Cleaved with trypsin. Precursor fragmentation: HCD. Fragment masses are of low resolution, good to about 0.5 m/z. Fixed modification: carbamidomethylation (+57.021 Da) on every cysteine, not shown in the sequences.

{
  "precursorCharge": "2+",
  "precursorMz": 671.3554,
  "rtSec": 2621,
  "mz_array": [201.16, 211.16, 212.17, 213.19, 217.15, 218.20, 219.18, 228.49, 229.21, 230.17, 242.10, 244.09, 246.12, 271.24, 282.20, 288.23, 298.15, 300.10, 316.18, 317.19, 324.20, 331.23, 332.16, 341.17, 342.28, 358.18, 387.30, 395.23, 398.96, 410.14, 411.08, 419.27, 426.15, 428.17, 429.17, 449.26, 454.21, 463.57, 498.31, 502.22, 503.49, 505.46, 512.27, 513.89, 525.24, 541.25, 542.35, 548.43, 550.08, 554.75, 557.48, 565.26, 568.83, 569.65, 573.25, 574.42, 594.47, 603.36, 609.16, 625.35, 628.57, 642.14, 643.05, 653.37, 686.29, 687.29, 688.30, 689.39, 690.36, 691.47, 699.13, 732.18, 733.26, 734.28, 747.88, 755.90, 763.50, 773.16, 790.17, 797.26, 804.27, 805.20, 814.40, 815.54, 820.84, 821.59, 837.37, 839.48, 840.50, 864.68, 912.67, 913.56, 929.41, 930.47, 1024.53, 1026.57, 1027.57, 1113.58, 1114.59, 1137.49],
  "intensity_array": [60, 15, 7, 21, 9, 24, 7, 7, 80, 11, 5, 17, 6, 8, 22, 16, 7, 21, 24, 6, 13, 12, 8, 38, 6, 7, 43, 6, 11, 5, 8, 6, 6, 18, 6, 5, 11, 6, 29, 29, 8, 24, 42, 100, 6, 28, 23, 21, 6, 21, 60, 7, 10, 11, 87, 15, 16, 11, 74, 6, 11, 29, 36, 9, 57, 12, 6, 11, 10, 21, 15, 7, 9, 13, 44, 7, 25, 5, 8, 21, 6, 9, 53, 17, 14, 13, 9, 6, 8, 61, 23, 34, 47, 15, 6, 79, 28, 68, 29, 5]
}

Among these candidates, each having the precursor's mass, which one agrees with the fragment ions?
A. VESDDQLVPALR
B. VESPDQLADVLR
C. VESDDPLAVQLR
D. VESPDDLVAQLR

B, VESPDQLADVLR. Ion types: b and y; matched: 8 for A, 14 for B, 11 for C and 12 for D.

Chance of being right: 99%
Ion assignments:
201.16,a2
211.16,b2-H2O
229.21,b2
288.23,y2
298.15,b3-H2O
316.18,b3
387.30,y3
395.23,b4-H2O
502.22,y4
513.89,y9^2
557.48,y10^2
573.25,y5
574.42,y5+i
686.29,y6
687.29,y6+i
814.40,y7
815.54,y7+i
840.50,b8
929.41,y8
930.47,y8+i
1026.57,y9
1027.57,y9+i
1113.58,y10
1114.59,y10+i